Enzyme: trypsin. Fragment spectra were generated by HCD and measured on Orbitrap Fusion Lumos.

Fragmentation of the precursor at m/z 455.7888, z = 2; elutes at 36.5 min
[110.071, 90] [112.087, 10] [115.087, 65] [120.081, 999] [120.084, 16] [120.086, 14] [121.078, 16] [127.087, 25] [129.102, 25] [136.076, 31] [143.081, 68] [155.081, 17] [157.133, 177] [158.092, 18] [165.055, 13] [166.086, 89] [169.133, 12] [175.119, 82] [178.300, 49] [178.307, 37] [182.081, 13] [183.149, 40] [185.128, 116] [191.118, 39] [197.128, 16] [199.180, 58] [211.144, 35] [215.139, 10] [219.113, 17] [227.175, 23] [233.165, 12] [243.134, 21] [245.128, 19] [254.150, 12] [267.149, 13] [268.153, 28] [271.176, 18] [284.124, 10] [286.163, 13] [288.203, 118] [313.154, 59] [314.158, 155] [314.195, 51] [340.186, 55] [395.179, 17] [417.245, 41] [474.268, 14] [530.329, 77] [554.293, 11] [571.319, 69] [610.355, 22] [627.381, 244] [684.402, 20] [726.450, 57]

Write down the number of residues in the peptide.
8 residues long.

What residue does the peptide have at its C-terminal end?
R (arginine).

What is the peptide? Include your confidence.
AIVPLEIR
Reliability: 99%

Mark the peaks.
{"y5+": 627.381, "a2+": 157.133, "y2+": 288.203, "b2+": 185.128, "y1+": 175.119, "y4+": 530.329, "y6+": 726.450, "int. PLE": 340.186, "y5++": 314.195, "y3+": 417.245, "y5-NH3+": 610.355, "y1-NH3+": 158.092, "y2-NH3+": 271.176, "R-NH3 immonium": 112.087}

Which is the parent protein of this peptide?
Transcription elongation regulator 1 (O3P69_008038, A0AAW0SZR9), residues 758 to 765.

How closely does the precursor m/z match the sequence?
That is an error of -1.9 ppm, since the calculated m/z is 455.7897.

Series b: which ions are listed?
b2.